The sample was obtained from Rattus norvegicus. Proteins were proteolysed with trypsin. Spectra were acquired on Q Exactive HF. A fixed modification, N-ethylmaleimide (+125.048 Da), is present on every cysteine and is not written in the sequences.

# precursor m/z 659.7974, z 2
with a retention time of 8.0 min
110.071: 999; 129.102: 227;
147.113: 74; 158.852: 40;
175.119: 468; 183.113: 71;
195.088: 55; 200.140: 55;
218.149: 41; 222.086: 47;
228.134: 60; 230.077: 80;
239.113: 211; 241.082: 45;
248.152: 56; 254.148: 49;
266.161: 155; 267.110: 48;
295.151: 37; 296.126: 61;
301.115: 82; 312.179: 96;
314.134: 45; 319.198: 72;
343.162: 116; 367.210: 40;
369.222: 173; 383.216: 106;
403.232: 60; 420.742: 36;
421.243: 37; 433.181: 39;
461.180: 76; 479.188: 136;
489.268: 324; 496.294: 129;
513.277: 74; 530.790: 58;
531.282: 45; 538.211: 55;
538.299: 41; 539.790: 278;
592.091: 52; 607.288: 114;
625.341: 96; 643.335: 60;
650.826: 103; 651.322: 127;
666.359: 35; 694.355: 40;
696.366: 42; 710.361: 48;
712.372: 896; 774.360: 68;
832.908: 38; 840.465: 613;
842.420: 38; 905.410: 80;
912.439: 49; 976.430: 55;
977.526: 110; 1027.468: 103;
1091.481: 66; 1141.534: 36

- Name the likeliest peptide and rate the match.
  INDAMNM(+15.99)GHTAK
Assignment confidence: 0.95
Runners-up: INDAM(+15.99)NMGHTAK 0.05

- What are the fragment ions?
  {"110.07": "imm(H)", "129.10": "y1-H2O", "343.16": "b3", "1027.47": "y10-CH4SO", "301.12": "internal-NDA", "905.41": "y8", "147.11": "y1", "513.28": "y5", "319.20": "y3", "774.36": "y7", "1091.48": "y10", "228.13": "b2", "976.43": "y9", "200.14": "a2", "912.44": "y9-CH4SO", "710.36": "y7-CH4SO", "218.15": "y2"}